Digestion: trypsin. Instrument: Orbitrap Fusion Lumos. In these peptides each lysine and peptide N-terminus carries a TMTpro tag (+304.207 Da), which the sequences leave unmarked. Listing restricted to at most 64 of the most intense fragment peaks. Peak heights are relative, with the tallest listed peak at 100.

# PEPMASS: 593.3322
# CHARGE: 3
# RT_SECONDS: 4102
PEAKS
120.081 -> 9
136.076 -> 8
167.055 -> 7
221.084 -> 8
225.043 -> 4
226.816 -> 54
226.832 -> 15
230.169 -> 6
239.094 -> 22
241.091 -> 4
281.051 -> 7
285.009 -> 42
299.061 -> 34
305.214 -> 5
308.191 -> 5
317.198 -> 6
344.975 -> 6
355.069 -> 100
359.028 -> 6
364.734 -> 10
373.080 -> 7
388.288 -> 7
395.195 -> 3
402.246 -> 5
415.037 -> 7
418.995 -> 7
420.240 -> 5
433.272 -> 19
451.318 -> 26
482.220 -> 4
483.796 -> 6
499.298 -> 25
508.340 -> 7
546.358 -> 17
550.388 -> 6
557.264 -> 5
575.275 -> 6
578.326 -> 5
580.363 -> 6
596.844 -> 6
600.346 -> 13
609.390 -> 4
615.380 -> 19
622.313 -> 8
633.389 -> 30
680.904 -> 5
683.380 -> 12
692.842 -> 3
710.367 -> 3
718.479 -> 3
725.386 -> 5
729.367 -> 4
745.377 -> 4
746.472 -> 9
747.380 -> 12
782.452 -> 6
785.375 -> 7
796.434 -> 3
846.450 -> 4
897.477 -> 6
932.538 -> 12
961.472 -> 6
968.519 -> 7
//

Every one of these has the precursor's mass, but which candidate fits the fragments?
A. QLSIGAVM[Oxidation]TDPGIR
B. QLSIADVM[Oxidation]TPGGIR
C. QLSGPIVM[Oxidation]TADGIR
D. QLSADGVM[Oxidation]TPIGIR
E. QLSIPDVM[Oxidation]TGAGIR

Final answer: B, QLSIADVM[Oxidation]TPGGIR. The b and y ion matches total 4 for A, 11 for B, 3 for C, 3 for D and 4 for E.

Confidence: 0.99
Marked peaks: 305.21 intact tag | 402.25 y4 | 433.27 b1 | 499.30 y5 | 546.36 b2 | 600.35 y6 | 615.38 b3-H2O | 633.39 b3 | 683.38 y7-CH4SO | 718.48 a4 | 729.37 y7-H2O | 746.47 b4 | 747.38 y7 | 782.45 y8-CH4SO | 846.45 y8 | 897.48 y9-CH4SO | 932.54 b6 | 961.47 y9 | 968.52 y10-CH4SO